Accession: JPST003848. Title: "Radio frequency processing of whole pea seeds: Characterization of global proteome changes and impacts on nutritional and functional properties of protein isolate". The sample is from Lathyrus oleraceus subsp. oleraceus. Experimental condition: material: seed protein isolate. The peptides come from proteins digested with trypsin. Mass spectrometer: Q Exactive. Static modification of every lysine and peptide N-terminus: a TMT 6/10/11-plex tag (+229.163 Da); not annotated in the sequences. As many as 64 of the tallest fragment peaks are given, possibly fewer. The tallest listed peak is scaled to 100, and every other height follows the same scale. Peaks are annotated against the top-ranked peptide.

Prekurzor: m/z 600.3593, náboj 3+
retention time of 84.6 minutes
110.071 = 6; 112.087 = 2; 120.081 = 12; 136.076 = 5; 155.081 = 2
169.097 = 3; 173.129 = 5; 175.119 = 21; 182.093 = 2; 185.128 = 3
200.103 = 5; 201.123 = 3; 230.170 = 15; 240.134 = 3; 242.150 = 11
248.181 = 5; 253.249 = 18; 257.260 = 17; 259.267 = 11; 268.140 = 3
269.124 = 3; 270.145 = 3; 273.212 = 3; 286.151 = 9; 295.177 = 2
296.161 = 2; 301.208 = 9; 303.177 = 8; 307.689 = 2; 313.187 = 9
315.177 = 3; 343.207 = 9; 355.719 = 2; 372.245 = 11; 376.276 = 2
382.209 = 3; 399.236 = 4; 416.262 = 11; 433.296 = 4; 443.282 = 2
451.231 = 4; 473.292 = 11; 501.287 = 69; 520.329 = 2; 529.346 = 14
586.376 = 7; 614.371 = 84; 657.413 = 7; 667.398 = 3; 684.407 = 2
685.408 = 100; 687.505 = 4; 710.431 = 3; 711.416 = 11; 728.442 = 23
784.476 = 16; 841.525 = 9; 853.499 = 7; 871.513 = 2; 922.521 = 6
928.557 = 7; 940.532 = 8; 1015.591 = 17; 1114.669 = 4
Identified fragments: [(175.12, "y1 +R"), (303.18, "y2 +Q"), (416.26, "y3 +L"), (529.35, "y4 +L"), (728.44, "y6 +QA"), (841.53, "y7 +L"), (928.56, "y8 +S"), (1015.59, "y9 +S"), (301.21, "b1 +A"), (372.25, "b2 +A"), (501.29, "b3 +E"), (614.37, "b4 +L"), (685.41, "b5 +A"), (784.48, "b6 +V"), (871.51, "b7 +S"), (286.15, "y2-NH3"), (399.24, "y3-NH3"), (711.42, "y6-NH3"), (667.40, "b5-H2O"), (853.50, "b7-H2O"), (940.53, "b8-H2O"), (273.21, "a1"), (473.29, "a3"), (586.38, "a4"), (657.41, "a5"), (173.13, "internal SL-CO"), (185.13, "internal LA"), (200.10, "internal QA"), (201.12, "internal SL"), (242.15, "internal LQ"), (313.19, "internal LQA"), (112.09, "R-NH3 immonium"), (230.17, "whole tag")]
Likeliest peptide: AAELAVSSLQALLQR
Reliability: firm
Modifications: only the fixed ones
Bond coverage: 13 of 14
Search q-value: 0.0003
Protein match: pyridoxal kinase (KIW84_021346, A0A9D4Y9M6)
Location: 253-267
Organism: Pisum sativum
Observed mass: 1798.056 Da
Order not shown by the fragments: Q10-A11